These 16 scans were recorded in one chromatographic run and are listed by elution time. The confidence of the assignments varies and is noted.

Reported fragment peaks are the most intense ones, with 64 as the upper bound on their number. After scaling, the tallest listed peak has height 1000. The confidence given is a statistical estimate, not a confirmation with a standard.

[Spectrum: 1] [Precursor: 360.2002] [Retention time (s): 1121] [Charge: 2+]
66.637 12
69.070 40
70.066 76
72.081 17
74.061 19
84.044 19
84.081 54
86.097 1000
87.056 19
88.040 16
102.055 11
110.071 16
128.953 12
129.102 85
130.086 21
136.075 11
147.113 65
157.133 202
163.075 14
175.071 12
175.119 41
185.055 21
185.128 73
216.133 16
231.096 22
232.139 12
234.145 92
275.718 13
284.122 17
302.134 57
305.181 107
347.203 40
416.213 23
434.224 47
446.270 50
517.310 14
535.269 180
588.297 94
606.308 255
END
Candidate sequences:
1) IATEASK (99%)
Chemical formula: C30H54N8O12; Monoisotopic mass: 718.3861 Da; Mass error: -0.4 ppm; Bond coverage: 6 of 6; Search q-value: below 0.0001
Peak labels: 74.061 -> Imm-T, 84.044 -> Imm-E-H2O, 84.081 -> Imm-K-NH3, 86.097 -> Imm-L/I, 102.055 -> Imm-E, 129.102 -> y1-H2O, 130.086 -> y1-NH3, 147.113 -> y1, 157.133 -> a2, 185.128 -> b2, 216.133 -> y2-H2O, 231.096 -> int. TE, 234.145 -> y2, 284.122 -> int. ATE-H2O, 302.134 -> int. ATE, 305.181 -> y3, 416.213 -> y4-H2O, 434.224 -> y4, 535.269 -> y5, 588.297 -> y6-H2O, 606.308 -> y6

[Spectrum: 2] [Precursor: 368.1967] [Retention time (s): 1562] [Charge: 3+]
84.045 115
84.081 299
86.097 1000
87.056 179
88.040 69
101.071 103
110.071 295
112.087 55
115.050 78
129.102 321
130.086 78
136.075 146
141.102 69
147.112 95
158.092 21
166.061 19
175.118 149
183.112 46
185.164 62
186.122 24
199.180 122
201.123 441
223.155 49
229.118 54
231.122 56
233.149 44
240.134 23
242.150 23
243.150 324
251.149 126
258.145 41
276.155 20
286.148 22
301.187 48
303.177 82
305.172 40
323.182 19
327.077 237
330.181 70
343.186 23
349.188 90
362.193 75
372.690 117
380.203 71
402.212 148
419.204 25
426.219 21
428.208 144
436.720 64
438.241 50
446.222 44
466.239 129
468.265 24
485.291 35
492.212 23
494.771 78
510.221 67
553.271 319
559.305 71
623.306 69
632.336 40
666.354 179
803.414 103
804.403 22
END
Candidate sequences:
1) KWEREAGAR (90%)
Chemical formula: C47H75N17O14; Monoisotopic mass: 1101.5679 Da; Mass error: +0.3 ppm; Bond coverage: 4 of 8; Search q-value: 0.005; Taxon: Saccharomyces cerevisiae
Peak labels: 84.045 -> Imm-E-H2O, 84.081 -> Imm-K-NH3, 112.087 -> Imm-R-NH3, 158.092 -> b2 2+, 175.118 -> y1, 286.148 -> y3-NH3, 303.177 -> y3, 330.181 -> y6 2+, 362.193 -> prec-H2O 3+, 426.219 -> b3-H2O

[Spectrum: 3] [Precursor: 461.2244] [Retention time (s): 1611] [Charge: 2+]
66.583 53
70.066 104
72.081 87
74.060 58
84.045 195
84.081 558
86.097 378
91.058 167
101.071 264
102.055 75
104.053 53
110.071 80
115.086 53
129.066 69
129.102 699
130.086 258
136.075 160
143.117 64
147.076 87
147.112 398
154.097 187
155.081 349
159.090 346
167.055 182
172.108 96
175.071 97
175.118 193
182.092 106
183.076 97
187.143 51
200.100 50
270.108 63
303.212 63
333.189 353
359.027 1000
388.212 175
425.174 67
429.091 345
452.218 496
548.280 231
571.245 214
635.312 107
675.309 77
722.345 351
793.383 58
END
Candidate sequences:
1) QASSSQWK (99%)
Chemical formula: C39H60N12O14; Monoisotopic mass: 920.4352 Da; Mass error: -1.0 ppm; Bond coverage: 6 of 7; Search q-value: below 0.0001; Taxon: Saccharomyces cerevisiae
Peak labels: 84.045 -> Imm-Q-NH3, 84.081 -> Imm-K-NH3, 101.071 -> a1, 129.102 -> y1-H2O, 130.086 -> y1-NH3, 147.112 -> y1, 159.090 -> Imm-W, 172.108 -> a2, 182.092 -> b2-H2O, 183.076 -> b2-NH3, 200.100 -> b2, 270.108 -> b3-NH3, 333.189 -> y2, 452.218 -> prec-H2O 2+, 548.280 -> y4, 571.245 -> b6-H2O, 635.312 -> y5, 722.345 -> y6, 793.383 -> y7

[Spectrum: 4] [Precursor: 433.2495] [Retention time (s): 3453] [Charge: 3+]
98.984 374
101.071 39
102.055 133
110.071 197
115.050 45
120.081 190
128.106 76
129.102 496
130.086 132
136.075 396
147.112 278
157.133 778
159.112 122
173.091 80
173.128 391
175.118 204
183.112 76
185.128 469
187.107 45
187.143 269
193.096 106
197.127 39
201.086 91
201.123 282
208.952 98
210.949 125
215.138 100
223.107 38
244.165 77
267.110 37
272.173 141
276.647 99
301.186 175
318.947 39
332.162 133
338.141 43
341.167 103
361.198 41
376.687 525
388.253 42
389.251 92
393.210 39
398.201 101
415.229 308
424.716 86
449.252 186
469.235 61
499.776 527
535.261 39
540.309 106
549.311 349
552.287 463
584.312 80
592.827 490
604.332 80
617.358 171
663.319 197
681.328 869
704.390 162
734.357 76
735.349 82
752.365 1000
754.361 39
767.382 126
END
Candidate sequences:
1) LSVTLNNAGRPR (99%)
Chemical formula: C54H96N20O17; Monoisotopic mass: 1296.7262 Da; Mass error: +0.3 ppm; Bond coverage: 6 of 11; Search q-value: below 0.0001; Taxon: Saccharomyces cerevisiae
Peak labels: 173.128 -> a2, 175.118 -> y1, 183.112 -> b2-H2O, 201.123 -> b2, 272.173 -> y2, 449.252 -> y8 2+, 499.776 -> y9 2+, 540.309 -> y10-H2O 2+, 549.311 -> y10 2+, 584.312 -> y11-NH3 2+, 592.827 -> y11 2+, 767.382 -> y7-NH3

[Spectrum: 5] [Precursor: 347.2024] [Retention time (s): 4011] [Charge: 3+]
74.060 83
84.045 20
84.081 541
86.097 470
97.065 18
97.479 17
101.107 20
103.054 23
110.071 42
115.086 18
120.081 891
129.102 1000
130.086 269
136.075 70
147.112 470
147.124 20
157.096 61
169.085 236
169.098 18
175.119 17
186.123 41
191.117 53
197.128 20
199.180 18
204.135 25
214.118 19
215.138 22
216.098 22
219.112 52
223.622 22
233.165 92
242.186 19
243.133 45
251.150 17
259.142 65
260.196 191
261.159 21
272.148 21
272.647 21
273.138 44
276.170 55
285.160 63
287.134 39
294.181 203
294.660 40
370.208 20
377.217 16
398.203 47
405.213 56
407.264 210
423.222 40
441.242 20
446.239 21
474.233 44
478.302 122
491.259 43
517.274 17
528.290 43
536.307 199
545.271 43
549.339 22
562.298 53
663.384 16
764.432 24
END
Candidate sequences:
1) FKTNAAFLK (99%)
Chemical formula: C50H78N12O12; Monoisotopic mass: 1038.5862 Da; Mass error: -0.8 ppm; Bond coverage: 7 of 8; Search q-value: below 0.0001; Taxon: Saccharomyces cerevisiae
Peak labels: 74.060 -> y1 2+, 84.081 -> Imm-K-NH3, 86.097 -> Imm-L/I, 101.107 -> Imm-K, 120.081 -> Imm-F, 129.102 -> y1-H2O, 130.086 -> y1-NH3, 147.112 -> y1, 191.117 -> int. AF-CO, 204.135 -> y3 2+, 216.098 -> int. TN, 219.112 -> int. AF, 233.165 -> int. FL-CO, 242.186 -> y2-H2O, 259.142 -> b2-NH3, 260.196 -> y2, 261.159 -> int. FL, 272.647 -> b5-H2O 2+, 273.138 -> b5-NH3 2+, 276.170 -> b2, 287.134 -> int. TNA, 377.217 -> b3, 407.264 -> y3, 474.233 -> b4-NH3, 478.302 -> y4, 491.259 -> b4, 545.271 -> b5-NH3, 549.339 -> y5, 562.298 -> b5, 663.384 -> y6, 764.432 -> y7

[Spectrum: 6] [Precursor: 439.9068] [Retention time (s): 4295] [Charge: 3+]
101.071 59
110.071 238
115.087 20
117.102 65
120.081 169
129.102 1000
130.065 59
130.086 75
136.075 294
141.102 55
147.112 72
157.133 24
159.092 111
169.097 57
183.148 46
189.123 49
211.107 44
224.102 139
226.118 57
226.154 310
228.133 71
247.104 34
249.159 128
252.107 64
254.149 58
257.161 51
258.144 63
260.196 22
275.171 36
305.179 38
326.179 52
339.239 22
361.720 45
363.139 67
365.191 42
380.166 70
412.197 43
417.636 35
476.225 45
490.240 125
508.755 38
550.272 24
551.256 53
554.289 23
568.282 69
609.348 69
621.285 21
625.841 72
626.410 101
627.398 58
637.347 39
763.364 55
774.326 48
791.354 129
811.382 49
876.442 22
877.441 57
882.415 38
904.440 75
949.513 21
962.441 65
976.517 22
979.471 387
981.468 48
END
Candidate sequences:
1) LPKPAGWQNHIG (99%)
Chemical formula: C61H92N18O15; Monoisotopic mass: 1316.6990 Da; Mass error: -0.3 ppm; Bond coverage: 7 of 11; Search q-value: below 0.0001; Taxon: Saccharomyces cerevisiae
Peak labels: 101.071 -> Imm-Q, 110.071 -> Imm-H, 159.092 -> Imm-W, 183.148 -> a2, 189.123 -> y2, 226.118 -> int. PAG, 326.179 -> y3, 339.239 -> b3, 365.191 -> int. NHI, 380.166 -> int. QNH, 412.197 -> int. PAGW, 490.240 -> y9 2+, 551.256 -> y5-NH3, 554.289 -> y10 2+, 568.282 -> y5, 637.347 -> int. PKPAGW, 811.382 -> y7, 882.415 -> y8, 962.441 -> y9-NH3, 979.471 -> y9

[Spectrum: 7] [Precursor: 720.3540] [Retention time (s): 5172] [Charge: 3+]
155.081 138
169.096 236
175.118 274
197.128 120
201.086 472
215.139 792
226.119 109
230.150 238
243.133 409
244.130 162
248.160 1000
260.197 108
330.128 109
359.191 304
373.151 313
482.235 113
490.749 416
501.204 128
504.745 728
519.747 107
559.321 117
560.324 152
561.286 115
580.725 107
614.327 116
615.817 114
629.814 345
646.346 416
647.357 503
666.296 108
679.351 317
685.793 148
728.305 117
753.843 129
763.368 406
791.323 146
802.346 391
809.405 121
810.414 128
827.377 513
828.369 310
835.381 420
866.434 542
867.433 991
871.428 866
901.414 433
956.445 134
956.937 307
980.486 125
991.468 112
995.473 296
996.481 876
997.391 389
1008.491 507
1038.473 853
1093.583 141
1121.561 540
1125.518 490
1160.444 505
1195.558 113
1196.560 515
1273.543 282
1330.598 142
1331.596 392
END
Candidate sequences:
1) LRDEVSGNHLHVC(+45.99)YIETK (90%)
Chemical formula: C92H147N27O29S2; Monoisotopic mass: 2158.0299 Da; Mass error: +4.7 ppm; Bond coverage: 8 of 17; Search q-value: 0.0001
Peak labels: 226.119 -> int. VSG-H2O, 230.150 -> y2-H2O, 244.130 -> int. VSG, 248.160 -> y2, 359.191 -> y3-H2O, 504.745 -> b9 2+, 519.747 -> y8 2+, 561.286 -> b10 2+, 629.814 -> b11 2+, 679.351 -> b12 2+, 753.843 -> b13 2+, 802.346 -> y6, 835.381 -> b14 2+, 871.428 -> b8, 901.414 -> y7, 956.445 -> b16 2+, 980.486 -> a9, 991.468 -> b9-NH3, 1008.491 -> b9, 1038.473 -> y8, 1121.561 -> b10

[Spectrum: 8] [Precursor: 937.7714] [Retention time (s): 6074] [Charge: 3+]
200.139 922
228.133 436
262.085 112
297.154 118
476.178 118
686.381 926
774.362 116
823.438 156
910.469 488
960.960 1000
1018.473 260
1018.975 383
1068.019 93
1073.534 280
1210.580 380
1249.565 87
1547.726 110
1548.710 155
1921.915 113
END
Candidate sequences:
1) NLSTM(+15.99)NVDPLYSSYHYSHPTLAER (90%)
Chemical formula: C123H183N33O41S; Monoisotopic mass: 2810.2970 Da; Mass error: -1.6 ppm; Bond coverage: 10 of 23; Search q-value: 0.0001; Taxon: Saccharomyces cerevisiae
Peak labels: 200.139 -> a2, 228.133 -> b2, 262.085 -> int. M(+15.99)N, 297.154 -> b3-H2O, 476.178 -> int. M(+15.99)NVD, 686.381 -> y6, 774.362 -> y13 2+, 823.438 -> y7, 910.469 -> y8, 960.960 -> y16 2+, 1018.473 -> y17 2+, 1018.975 -> y17 2+ 13C, 1068.019 -> y18 2+, 1073.534 -> y9, 1210.580 -> y10, 1547.726 -> y13

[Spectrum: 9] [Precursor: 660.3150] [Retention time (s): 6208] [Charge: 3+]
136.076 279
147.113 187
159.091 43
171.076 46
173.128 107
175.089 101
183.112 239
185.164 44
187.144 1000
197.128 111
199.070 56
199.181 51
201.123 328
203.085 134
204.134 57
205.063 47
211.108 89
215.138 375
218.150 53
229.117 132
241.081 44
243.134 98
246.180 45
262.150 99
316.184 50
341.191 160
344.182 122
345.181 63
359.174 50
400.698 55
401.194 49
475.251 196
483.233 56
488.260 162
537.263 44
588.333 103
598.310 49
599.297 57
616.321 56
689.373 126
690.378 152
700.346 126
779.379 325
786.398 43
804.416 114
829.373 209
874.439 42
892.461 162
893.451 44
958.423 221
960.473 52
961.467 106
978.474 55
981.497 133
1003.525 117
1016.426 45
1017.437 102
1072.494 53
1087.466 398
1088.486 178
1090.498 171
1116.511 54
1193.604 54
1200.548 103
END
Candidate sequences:
1) WRIDEEEEIYQFHGK (99%)
Chemical formula: C90H127N23O28; Monoisotopic mass: 1977.9221 Da; Mass error: +0.5 ppm; Bond coverage: 10 of 14; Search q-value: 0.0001; Taxon: Saccharomyces cerevisiae
Peak labels: 136.076 -> Imm-Y, 147.113 -> y1, 159.091 -> Imm-W, 204.134 -> y2, 341.191 -> y3, 488.260 -> y4, 599.297 -> y5-NH3, 616.321 -> y5, 700.346 -> b5, 779.379 -> y6, 829.373 -> b6, 892.461 -> y7, 958.423 -> b7, 1087.466 -> b8, 1200.548 -> b9

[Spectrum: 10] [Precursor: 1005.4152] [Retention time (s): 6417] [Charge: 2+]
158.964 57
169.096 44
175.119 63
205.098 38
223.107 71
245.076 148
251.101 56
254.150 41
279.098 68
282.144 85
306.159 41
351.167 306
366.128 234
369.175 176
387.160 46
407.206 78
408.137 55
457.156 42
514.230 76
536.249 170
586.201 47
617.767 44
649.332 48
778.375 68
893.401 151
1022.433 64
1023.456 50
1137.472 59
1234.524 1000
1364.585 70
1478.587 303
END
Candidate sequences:
1) (-17.03)-QAVSYDEPDEDEIETMR (99%)
Chemical formula: C83H124N20O36S; Monoisotopic mass: 2008.8208 Da; Mass error: -2.5 ppm; Bond coverage: 12 of 16; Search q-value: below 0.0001; Taxon: Saccharomyces cerevisiae
Peak labels: 175.119 -> y1, 223.107 -> int. SY-CO, 245.076 -> int. DE, 251.101 -> int. SY, 254.150 -> a3, 279.098 -> int. YD, 282.144 -> b3, 306.159 -> y2, 351.167 -> b4-H2O, 366.128 -> int. SYD, 369.175 -> b4, 407.206 -> y3, 408.137 -> int. YDE, 457.156 -> int. DEPD, 514.230 -> b5-H2O, 536.249 -> y4, 586.201 -> int. PDEDE, 617.767 -> y10 2+, 649.332 -> y5, 778.375 -> y6, 893.401 -> y7, 1137.472 -> y9, 1234.524 -> y10, 1478.587 -> y12

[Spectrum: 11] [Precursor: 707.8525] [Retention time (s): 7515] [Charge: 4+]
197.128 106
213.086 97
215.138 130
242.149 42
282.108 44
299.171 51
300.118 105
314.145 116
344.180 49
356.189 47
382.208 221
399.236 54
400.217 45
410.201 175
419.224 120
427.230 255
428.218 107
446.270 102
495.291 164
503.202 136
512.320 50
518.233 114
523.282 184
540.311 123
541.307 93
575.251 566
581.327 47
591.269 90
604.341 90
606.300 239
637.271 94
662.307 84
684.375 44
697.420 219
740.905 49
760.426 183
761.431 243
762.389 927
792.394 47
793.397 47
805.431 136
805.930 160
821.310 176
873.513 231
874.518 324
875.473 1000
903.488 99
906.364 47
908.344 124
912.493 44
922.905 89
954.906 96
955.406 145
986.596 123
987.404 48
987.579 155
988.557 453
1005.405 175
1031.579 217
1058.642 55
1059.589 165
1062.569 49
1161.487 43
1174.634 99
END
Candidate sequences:
1) KLELNVVSSPYHLEITPSDMGNNDR (90%)
Chemical formula: C121H194N34O42S; Monoisotopic mass: 2827.3811 Da; Mass error: -0.1 ppm; Bond coverage: 9 of 24; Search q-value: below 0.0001; Taxon: Saccharomyces cerevisiae
Peak labels: 503.202 -> y9 2+, 518.233 -> y4, 575.251 -> y5, 581.327 -> b5-NH3, 684.375 -> b12 2+, 697.420 -> b6, 740.905 -> b13 2+, 805.431 -> b14 2+, 805.930 -> b14 2+ 13C, 821.310 -> y7, 903.488 -> b16-H2O 2+, 908.344 -> y8, 912.493 -> b16 2+, 987.404 -> y9-H2O, 1005.405 -> y9

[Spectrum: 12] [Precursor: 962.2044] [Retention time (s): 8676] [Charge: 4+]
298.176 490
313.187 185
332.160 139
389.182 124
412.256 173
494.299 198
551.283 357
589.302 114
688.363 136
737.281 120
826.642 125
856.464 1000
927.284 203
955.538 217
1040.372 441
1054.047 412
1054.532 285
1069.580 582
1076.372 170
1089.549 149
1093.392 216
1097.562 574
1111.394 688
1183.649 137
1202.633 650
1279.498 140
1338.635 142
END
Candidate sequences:
1) DGSDTC(+45.99)TSNLAPAYPISPVDNFNTHINVPHQFISK (90%)
Chemical formula: C168H253N45O55S2; Monoisotopic mass: 3844.7825 Da; Mass error: +1.6 ppm; Bond coverage: 11 of 34; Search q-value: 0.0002; Taxon: Saccharomyces cerevisiae
Peak labels: 298.176 -> int. PIS, 332.160 -> int. PAY, 494.299 -> y4, 856.464 -> y7, 927.284 -> b9, 955.538 -> y8, 1040.372 -> b10, 1054.047 -> y18 2+, 1069.580 -> y9, 1093.392 -> b11-H2O, 1097.562 -> y19 2+, 1111.394 -> b11, 1202.633 -> y21 2+, 1279.498 -> b13

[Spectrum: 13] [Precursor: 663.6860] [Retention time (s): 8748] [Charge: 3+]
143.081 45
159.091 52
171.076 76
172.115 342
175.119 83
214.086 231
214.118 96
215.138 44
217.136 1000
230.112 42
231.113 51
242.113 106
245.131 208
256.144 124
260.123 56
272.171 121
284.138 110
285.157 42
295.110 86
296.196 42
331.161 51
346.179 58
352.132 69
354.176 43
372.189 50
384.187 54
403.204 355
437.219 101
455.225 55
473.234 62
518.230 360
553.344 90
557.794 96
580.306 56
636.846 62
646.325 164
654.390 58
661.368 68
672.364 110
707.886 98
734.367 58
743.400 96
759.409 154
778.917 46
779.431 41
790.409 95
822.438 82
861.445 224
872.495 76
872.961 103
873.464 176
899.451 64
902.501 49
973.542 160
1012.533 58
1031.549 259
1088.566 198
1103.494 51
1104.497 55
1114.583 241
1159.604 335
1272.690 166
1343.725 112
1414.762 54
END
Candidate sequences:
1) MTISAKSRHLALGTDMTR (80%)
2) MITSAKSRHLALGTDMTR (10%)
The peaks leave doubt about the order of one residue pair.
Peak labels, taking the likeliest candidate: 175.119 -> y1, 346.179 -> b3, 743.400 -> y13 2+, 778.917 -> y14 2+, 822.438 -> y15 2+, 899.451 -> b17-NH3 2+, 1012.533 -> b9

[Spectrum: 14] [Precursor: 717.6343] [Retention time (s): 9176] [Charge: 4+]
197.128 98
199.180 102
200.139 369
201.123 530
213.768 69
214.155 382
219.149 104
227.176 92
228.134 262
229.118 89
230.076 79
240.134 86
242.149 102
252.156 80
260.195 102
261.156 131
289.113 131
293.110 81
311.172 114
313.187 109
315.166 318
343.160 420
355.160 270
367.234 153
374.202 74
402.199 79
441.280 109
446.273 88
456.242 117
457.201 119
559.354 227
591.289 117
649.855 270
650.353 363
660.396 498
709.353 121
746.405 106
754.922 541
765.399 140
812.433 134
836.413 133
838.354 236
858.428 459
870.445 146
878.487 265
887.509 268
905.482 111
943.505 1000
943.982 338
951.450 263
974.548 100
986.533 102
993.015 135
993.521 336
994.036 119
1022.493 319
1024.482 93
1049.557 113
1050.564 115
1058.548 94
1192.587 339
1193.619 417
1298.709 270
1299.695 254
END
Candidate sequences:
1) SLNLNDLLVFDDPLPSKKPASENVNK (90%)
Chemical formula: C127H207N33O42; Monoisotopic mass: 2866.5076 Da; Mass error: +0.2 ppm; Bond coverage: 11 of 25; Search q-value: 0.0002; Taxon: Saccharomyces cerevisiae
Peak labels: 201.123 -> b2, 261.156 -> y2, 313.187 -> int. PSK, 315.166 -> b3, 343.160 -> int. LND, 441.280 -> int. PSKK, 456.242 -> int. LNDL, 457.201 -> int. NLND, 649.855 -> y12 2+, 650.353 -> y12 2+ 13C, 746.405 -> y14-NH3 2+, 754.922 -> y14 2+, 812.433 -> y15 2+, 858.428 -> y8, 943.505 -> y17 2+, 986.533 -> y9, 993.015 -> y18 2+, 1049.557 -> y19 2+, 1298.709 -> y12

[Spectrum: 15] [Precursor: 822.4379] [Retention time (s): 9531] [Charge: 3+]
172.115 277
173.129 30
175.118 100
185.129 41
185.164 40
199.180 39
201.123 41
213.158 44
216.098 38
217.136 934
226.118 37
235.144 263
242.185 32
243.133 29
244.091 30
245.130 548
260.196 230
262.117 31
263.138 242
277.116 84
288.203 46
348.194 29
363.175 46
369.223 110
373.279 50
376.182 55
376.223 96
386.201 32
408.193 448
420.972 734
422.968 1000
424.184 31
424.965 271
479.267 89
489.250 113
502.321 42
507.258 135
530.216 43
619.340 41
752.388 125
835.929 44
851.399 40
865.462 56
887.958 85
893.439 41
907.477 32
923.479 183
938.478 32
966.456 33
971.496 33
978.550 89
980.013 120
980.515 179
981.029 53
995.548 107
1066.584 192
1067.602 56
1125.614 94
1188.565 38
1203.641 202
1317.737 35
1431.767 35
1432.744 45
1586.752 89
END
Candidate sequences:
1) MIYVIASQQDLHAAQFFEILK (99%)
Chemical formula: C115H177N27O31S; Monoisotopic mass: 2464.2825 Da; Mass error: +3.8 ppm; Bond coverage: 12 of 20; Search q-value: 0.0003; Taxon: Saccharomyces cerevisiae
Peak labels: 185.129 -> int. IA, 185.164 -> int. VI-CO, 213.158 -> int. VI, 216.098 -> int. SQ, 217.136 -> a2, 235.144 -> int. YV-CO, 242.185 -> y2-H2O, 243.133 -> int. EI, 244.091 -> int. QD, 245.130 -> b2, 260.196 -> y2, 263.138 -> int. YV, 277.116 -> int. FE, 373.279 -> y3, 376.223 -> int. IYV, 408.193 -> b3, 424.184 -> int. FFE, 479.267 -> a4, 489.250 -> b4-H2O, 502.321 -> y4, 507.258 -> b4, 835.929 -> y14-NH3 2+, 887.958 -> y15 2+, 907.477 -> y7-NH3, 923.479 -> y16 2+, 971.496 -> y17-NH3 2+, 980.013 -> y17 2+, 980.515 -> y17 2+ 13C, 995.548 -> y8, 1066.584 -> y9, 1203.641 -> y10, 1431.767 -> y12

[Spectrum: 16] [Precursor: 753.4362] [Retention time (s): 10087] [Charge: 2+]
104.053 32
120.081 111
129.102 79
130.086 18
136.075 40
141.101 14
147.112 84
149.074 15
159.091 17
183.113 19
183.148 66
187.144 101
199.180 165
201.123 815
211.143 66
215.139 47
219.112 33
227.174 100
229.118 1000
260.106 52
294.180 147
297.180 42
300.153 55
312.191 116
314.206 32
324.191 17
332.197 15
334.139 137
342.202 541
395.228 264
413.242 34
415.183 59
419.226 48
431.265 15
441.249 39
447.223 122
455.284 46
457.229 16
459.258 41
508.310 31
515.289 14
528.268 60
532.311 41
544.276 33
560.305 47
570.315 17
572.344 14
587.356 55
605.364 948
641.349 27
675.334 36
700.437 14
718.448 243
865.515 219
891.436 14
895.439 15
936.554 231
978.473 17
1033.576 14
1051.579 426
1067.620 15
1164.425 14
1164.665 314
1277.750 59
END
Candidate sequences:
1) DIILDAFLPITFK (99%)
Chemical formula: C74H116N14O19; Monoisotopic mass: 1504.8541 Da; Mass error: +2.5 ppm; Bond coverage: 11 of 12; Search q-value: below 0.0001; Taxon: Saccharomyces cerevisiae
Peak labels: 120.081 -> Imm-F, 129.102 -> y1-H2O, 130.086 -> y1-NH3, 147.112 -> y1, 183.148 -> int. LP-CO, 187.144 -> int. IT-CO, 199.180 -> int. II-CO, 201.123 -> a2, 211.143 -> int. LP, 215.139 -> int. IT, 219.112 -> int. AF, 227.174 -> int. II, 229.118 -> b2, 294.180 -> y2, 300.153 -> int. LDA, 312.191 -> int. PIT, 314.206 -> a3, 324.191 -> b3-H2O, 332.197 -> int. AFL, 334.139 -> int. DAF, 342.202 -> b3, 395.228 -> y3, 413.242 -> int. ILDA, 447.223 -> int. LDAF, 455.284 -> b4, 459.258 -> int. PITF, 508.310 -> y4, 570.315 -> b5, 587.356 -> y5-H2O, 605.364 -> y5, 641.349 -> b6, 700.437 -> y6-H2O, 718.448 -> y6, 865.515 -> y7, 936.554 -> y8, 1033.576 -> y9-H2O, 1051.579 -> y9, 1164.665 -> y10, 1277.750 -> y11

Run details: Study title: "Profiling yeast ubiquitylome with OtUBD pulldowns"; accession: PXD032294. Sample source (organism): Saccharomyces cerevisiae. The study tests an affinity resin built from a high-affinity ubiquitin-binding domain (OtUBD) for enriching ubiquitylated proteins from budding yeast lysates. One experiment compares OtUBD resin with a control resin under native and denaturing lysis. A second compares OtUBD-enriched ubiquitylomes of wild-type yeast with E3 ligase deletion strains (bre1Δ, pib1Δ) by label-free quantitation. Recorded for this sample: material: whole cell lysate, affinity pulldown eluate; medium: YPD; time: mid-exponential phase. Cleavage enzyme: trypsin. Instrument used: Q Exactive.